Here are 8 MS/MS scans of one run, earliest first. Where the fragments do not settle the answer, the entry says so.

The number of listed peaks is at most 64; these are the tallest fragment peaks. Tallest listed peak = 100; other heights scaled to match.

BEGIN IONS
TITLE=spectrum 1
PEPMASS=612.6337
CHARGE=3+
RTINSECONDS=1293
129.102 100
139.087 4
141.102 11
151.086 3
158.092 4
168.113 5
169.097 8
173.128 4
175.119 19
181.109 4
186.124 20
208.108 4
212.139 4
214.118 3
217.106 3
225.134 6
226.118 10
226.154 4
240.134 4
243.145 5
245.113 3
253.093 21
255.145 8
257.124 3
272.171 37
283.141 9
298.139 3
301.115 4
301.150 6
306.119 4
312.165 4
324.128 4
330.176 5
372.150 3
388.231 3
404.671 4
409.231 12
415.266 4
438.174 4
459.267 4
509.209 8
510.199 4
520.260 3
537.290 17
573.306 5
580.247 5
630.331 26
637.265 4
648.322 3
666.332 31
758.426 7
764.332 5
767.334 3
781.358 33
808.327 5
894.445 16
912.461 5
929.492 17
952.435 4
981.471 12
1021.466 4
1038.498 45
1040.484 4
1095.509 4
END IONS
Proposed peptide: HDANAAGNGVGNKGNANVR
Estimated confidence: very high, 99%
Monoisotopic mass: 1834.8783 Da; Neutral mass: 1834.879 Da; Peptide ends: one end was not made by the enzyme; Residues the ladder does not order: H1-D2, N8-G9, G11-N12, N17-V18
Peak annotations: y6 630.331, b2 253.093, y1 175.119, y9 929.492, b5 509.209, y7 758.426, b9 808.327, y5 573.306, b6 580.247, y9-NH3 912.461, b3 324.128, b3-H2O 306.119, int DAN 301.115, y1-NH3 158.092, b7 637.265, b9++ 404.671, b4 438.174, y4 459.267, int ANA 257.124, y3 388.231, int GVG 214.118, int DANA 372.150

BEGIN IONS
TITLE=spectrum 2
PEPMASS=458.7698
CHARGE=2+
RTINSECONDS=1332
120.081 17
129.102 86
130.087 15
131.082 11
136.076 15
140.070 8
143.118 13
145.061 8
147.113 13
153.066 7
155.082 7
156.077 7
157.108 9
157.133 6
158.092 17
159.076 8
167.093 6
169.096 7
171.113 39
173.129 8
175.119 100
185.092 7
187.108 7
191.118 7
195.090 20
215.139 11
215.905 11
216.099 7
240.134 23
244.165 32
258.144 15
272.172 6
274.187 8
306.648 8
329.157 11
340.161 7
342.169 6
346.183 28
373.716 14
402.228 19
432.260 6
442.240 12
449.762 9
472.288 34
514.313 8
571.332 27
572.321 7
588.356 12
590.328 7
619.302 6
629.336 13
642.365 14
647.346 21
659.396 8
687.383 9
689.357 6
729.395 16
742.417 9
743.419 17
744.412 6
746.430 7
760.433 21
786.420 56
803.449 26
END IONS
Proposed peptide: none found
Neutral mass: 915.525 Da

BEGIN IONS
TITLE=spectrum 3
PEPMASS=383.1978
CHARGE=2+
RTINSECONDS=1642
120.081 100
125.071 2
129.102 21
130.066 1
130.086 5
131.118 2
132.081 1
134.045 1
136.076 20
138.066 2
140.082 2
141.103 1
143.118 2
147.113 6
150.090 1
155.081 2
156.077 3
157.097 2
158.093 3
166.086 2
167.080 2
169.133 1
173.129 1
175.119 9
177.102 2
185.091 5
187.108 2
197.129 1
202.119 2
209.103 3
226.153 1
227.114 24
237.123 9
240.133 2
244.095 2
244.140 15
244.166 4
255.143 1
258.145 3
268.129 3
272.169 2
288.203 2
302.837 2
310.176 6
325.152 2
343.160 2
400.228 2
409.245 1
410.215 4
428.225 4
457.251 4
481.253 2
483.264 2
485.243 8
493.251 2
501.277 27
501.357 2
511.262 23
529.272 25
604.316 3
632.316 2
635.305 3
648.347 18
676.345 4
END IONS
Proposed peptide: SRPSTFA
Estimated confidence: high, 85%
Competing matches: none of these [very low, 15%]
Monoisotopic mass: 764.3817 Da; Neutral mass: 764.381 Da; Peptide ends: one end was not made by the enzyme; Residues the ladder does not order: S1-R2, P3-S4
Peak annotations: immonium F 120.081, a5 501.277, b5 529.272, b2-NH3 227.114, b5-H2O 511.262, a6 648.347, b2 244.140, y2 237.123, int PS 185.091, b4 428.225, b4-H2O 410.215, b6 676.345, a4 400.228, int PS-CO 157.097, int PS-H2O 167.080

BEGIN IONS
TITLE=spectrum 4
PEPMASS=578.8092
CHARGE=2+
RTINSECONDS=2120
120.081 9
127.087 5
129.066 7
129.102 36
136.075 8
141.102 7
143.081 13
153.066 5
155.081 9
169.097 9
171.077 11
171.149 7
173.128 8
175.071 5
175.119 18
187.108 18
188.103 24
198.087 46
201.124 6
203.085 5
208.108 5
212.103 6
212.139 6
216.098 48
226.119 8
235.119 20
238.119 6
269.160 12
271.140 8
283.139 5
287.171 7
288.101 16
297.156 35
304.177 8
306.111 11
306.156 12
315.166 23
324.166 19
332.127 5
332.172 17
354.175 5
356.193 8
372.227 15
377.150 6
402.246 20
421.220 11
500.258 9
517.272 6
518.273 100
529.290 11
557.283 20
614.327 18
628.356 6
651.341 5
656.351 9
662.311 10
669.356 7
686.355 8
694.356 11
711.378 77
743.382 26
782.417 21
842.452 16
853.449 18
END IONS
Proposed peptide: NTVVGPAPPHPA
Estimated confidence: very high, 99%
Monoisotopic mass: 1155.6037 Da; Neutral mass: 1155.604 Da; Peptide ends: one end was not made by the enzyme; Residues the ladder does not order: N1-T2, G5-A7, P11-A12
Peak annotations: y5 518.273, b2 216.098, b2-H2O 198.087, b3-H2O 297.156, y8 743.382, a2 188.103, b3 315.166, y3 324.166, y2 187.108, int PPH 332.172, y9 842.452, y3-H2O 306.156, y4 421.220, y2-H2O 169.097, int GPA 226.119, a3 287.171

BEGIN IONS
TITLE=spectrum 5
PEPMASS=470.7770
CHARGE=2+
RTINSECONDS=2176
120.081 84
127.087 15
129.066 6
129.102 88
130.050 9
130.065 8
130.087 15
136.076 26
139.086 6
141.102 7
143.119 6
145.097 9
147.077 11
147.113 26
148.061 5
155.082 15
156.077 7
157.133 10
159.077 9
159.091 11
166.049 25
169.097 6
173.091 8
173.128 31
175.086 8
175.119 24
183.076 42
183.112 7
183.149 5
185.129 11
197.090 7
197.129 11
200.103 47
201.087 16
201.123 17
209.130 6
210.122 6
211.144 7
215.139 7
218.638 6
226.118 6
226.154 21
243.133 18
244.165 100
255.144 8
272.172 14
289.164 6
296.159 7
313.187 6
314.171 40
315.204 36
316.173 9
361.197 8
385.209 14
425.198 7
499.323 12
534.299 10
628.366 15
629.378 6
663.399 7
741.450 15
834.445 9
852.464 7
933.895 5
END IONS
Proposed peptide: AQIEAIAPK
Estimated confidence: very high, 99%
Monoisotopic mass: 939.5389 Da; Neutral mass: 939.539 Da; Peptide ends: one end was not made by the enzyme; Residues the ladder does not order: A1-Q2, A5-I6
Peak annotations: y2 244.165, y1-H2O 129.102, b2 200.103, b2-NH3 183.076, int IEA 314.171, y3 315.204, y1 147.113, y2-H2O 226.154, y1-NH3 130.087, y6 628.366, y7 741.450, int EAIA 385.209, y5 499.323, b4-NH3 425.198, b3-NH3 296.159, b3 313.187

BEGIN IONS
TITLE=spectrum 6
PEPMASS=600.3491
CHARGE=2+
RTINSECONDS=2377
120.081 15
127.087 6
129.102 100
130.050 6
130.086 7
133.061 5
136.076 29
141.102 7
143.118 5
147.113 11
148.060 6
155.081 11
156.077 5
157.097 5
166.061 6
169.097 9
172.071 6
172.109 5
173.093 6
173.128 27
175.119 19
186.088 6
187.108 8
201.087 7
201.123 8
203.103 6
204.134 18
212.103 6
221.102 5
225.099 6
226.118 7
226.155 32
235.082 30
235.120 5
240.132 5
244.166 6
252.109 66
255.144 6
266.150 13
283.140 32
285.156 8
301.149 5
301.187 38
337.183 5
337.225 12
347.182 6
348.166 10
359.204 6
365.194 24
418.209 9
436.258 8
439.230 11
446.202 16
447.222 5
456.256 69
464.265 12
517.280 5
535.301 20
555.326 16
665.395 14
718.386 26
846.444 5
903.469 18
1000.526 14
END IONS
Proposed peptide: NHIVAPPAVPKG
Estimated confidence: very high, 99%
Monoisotopic mass: 1198.6822 Da; Neutral mass: 1198.684 Da; Peptide ends: one end was not made by the enzyme; Residues the ladder does not order: N1-H2, P6-V9, K11-G12
Peak annotations: b2 252.109, y3 301.187, b2-NH3 235.082, b3 365.194, b5 535.301, y2 204.134, y7 665.395, int APP 266.150, b4 464.265, b3-NH3 348.166, y2-NH3 187.108, b3-H2O 347.182, b5-H2O 517.280

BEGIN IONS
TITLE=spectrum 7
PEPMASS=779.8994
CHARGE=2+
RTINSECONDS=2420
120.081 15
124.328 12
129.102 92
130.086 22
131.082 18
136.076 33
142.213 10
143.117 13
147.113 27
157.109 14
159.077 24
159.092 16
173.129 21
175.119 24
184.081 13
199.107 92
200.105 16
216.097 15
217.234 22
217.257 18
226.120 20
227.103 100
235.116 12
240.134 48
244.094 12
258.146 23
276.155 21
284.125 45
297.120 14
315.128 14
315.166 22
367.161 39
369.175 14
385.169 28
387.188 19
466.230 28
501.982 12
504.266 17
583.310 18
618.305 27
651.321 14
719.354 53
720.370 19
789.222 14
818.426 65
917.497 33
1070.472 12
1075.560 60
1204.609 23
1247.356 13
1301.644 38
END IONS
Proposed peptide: ASVPEGTVVTNVEEK
Estimated confidence: very high, 99%
Monoisotopic mass: 1557.7886 Da; Neutral mass: 1557.784 Da; Peptide ends: one end was not made by the enzyme; Residues the ladder does not order: A1-S2, G6-T7, V12-E13
Peak annotations: int PE 227.103, int PE-CO 199.107, y1-H2O 129.102, y7 818.426, y10 1075.560, y6 719.354, b3-H2O 240.134, int PEG 284.125, y12 1301.644, y8 917.497, int PEGT 385.169, b5-H2O 466.230, y1 147.113, y5 618.305, b2 159.077, y11 1204.609, b3 258.146, y1-NH3 130.086, int VTN 315.166, y2 276.155, y3-H2O 387.188, a2 131.082, int PEGTVV 583.310, y4 504.266, int TN 216.097, y12++ 651.321

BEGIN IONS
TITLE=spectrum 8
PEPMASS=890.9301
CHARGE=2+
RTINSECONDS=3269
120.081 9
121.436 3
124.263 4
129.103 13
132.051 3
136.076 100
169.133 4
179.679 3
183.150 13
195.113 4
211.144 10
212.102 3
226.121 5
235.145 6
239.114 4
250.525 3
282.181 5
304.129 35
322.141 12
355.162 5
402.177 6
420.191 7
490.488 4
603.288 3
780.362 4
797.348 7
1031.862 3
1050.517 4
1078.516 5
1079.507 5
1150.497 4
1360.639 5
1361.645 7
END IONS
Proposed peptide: GTYVPLAGPQETFHTY
Estimated confidence: low, 60%
Competing matches: none of these [low, 40%]
Neutral mass: 1779.846 Da
Peak annotations: immonium Y 136.076, b3-H2O 304.129, int PL-CO 183.150, b3 322.141, int PL 211.144, immonium F 120.081, y3 420.191, y12 M+1 1361.645, y6 797.348, y3-H2O 402.177, int PLA 282.181, int PQE 355.162, int PQ 226.121, y12 1360.639, y10 1150.497, int HT 239.114

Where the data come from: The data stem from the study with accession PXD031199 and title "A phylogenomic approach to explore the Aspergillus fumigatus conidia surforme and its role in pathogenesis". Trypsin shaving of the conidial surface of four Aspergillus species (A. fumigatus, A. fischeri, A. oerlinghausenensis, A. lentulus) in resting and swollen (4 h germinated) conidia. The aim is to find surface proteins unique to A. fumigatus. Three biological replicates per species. Sample details: material: conidial surface peptides (trypsin shaving); medium: potato dextrose agar. Proteins were subjected to digestion with trypsin. The instrument in this experiment was Q Exactive HF.